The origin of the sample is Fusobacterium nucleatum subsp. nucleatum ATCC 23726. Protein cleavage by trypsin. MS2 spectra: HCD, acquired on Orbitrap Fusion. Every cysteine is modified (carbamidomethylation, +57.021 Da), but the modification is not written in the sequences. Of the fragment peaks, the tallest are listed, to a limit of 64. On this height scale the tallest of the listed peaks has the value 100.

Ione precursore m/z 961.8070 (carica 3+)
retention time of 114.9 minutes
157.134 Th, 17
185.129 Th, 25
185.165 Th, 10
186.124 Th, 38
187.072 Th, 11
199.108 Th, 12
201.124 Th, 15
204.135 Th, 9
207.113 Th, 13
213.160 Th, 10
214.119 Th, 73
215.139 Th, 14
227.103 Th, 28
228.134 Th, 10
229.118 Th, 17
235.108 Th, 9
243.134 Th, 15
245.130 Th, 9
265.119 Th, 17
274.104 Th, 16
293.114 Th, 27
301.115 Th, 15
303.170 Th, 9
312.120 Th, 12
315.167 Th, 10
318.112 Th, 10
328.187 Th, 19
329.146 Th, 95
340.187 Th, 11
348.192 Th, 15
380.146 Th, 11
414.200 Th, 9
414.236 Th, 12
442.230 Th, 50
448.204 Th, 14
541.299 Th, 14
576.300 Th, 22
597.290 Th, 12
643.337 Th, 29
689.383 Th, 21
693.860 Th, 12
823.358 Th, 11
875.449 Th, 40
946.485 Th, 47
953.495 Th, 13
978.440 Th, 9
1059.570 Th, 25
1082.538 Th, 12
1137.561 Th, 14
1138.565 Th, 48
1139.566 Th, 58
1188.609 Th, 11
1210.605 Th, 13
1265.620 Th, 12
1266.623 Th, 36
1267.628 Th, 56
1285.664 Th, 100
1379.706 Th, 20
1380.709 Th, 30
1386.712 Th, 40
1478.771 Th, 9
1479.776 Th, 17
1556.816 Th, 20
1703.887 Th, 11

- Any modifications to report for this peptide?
  Modifications to report: none.

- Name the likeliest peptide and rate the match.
  LAYESGELDMAFGITPEIAGELKDEGK, probability 0.99

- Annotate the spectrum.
  157.134 -> a2, 185.129 -> b2, 186.124 -> y2-H2O, 204.135 -> y2, 274.104 -> internal-ESG, 315.167 -> y3-H2O, 318.112 -> internal-DMA, 340.187 -> internal-PEI, 348.192 -> b3, 380.146 -> internal-YES, 448.204 -> y4, 576.300 -> y5, 597.290 -> internal-PEIAGE, 643.337 -> y12++, 689.383 -> y6, 693.860 -> y13++, 875.449 -> y8, 946.485 -> y9, 953.495 -> y18++, 978.440 -> b9, 1059.570 -> y10, 1188.609 -> y11, 1285.664 -> y12, 1386.712 -> y13, 1556.816 -> y15, 1703.887 -> y16